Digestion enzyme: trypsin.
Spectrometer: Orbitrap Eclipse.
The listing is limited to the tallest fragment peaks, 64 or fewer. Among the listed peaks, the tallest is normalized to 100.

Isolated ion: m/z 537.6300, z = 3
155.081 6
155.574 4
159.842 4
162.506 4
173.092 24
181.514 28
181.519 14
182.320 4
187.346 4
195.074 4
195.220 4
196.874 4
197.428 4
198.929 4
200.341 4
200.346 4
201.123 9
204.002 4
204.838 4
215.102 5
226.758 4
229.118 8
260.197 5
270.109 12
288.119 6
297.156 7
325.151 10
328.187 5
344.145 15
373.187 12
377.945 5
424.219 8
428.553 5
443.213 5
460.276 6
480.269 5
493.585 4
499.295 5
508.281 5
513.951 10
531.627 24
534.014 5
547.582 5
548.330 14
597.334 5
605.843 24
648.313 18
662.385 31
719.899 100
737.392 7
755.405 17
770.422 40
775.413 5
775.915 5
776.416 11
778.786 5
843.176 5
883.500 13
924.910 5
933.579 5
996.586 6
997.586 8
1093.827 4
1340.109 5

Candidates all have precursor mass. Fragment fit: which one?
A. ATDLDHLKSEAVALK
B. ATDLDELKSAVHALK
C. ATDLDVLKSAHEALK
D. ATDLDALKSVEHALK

The answer is C. Matching b and y ions: 8 for A, 8 for B, 13 for C and 9 for D.

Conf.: 99%
Interpreted peaks: 719.899 y(13)^2, 770.422 y(14)^2, 662.385 y(12)^2, 173.092 b(2), 531.627 prec-H2O^3, 605.843 y(11)^2, 755.405 y(7), 344.145 int(DLD), 548.330 y(10)^2, 883.500 y(8), 270.109 b(3)-H2O, 513.951 y(14)^3, 201.123 int(DL-CO), 229.118 int(DL), 737.392 y(7)-H2O, 460.276 y(4), 155.081 b(2)-H2O, 288.119 b(3), 996.586 y(9), 597.334 y(5), 328.187 int(LDV), 480.269 y(13)^3, 443.213 int(DLDV), 215.102 int(DV), 260.197 y(2)